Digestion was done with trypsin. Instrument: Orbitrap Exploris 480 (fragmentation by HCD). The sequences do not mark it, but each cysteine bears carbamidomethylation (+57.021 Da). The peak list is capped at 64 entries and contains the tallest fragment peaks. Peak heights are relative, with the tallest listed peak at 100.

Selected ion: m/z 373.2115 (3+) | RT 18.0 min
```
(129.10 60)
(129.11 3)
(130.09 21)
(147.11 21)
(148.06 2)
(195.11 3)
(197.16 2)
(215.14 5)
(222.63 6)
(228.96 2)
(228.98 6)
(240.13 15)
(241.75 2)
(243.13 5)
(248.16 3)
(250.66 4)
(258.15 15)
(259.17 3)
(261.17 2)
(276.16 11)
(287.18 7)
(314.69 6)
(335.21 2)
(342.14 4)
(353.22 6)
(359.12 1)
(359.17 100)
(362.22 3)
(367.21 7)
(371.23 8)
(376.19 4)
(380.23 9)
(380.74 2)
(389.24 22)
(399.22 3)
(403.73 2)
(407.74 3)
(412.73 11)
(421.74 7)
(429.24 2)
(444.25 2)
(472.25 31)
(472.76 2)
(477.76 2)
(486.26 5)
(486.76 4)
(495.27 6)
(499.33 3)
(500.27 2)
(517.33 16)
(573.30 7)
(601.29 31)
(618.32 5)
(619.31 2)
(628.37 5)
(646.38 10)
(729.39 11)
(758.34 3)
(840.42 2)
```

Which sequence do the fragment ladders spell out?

Precursor m/z = 373.2115, charge = 3+, neutral mass = 1116.613 Da.

y fragments, read from the C-terminus, starting with one water and one proton (19.018):
y1 147.11: +128.09 = K
y2 276.16: +129.05 = E
y3 389.24: +113.08 = L/I
y4 517.33: +128.09 = K
y5 646.38: +129.05 = E
Beyond the last y ion, up to the whole peptide (MH+): 471.24 = a gap that this step does not resolve

Series: b; read from: N-terminus; start: a proton (1.007):
b(n) 359.17: +358.16 = a gap that this step does not resolve
b(n) 472.25: +113.08 = L/I
b(n) 601.29: +129.04 = E
b(n) 729.39: +128.10 = K
Interval from the last b ion to the full peptide (MH+ less H2O): 370.22 = a gap that this step does not resolve

What the steps support is {358.16}LEKLEK; they leave the rest open. Read L as L or I.

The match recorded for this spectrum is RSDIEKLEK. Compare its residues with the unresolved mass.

RSD weighs 358.160, for the gap of 358.16.
Calculated mass 1116.614 Da; observed 1116.613 Da.

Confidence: very high
Annotated peaks:
m/z 359.17: b(3)
m/z 129.10: y(1)-H2O
m/z 472.25: b(4)
m/z 601.29: b(5)
m/z 389.24: y(3)
m/z 130.09: y(1)-NH3
m/z 147.11: y(1)
m/z 517.33: y(4)
m/z 258.15: y(2)-H2O
m/z 729.39: b(6)
m/z 412.73: b(7)-H2O++
m/z 276.16: y(2)
m/z 646.38: y(5)
m/z 380.23: y(6)++
m/z 371.23: y(3)-H2O
m/z 421.74: b(7)++
m/z 367.21: p-H2O+++
m/z 573.30: a(5)
m/z 314.69: y(5)-H2O++
m/z 215.14: internal IE-CO
m/z 628.37: y(5)-H2O
m/z 243.13: internal IE
m/z 486.26: b(8)++
m/z 250.66: y(4)-NH3++
m/z 342.14: b(3)-NH3
m/z 259.17: y(4)++
m/z 129.11: a(1)
m/z 499.33: y(4)-H2O
m/z 444.25: a(4)
m/z 500.27: internal EKLE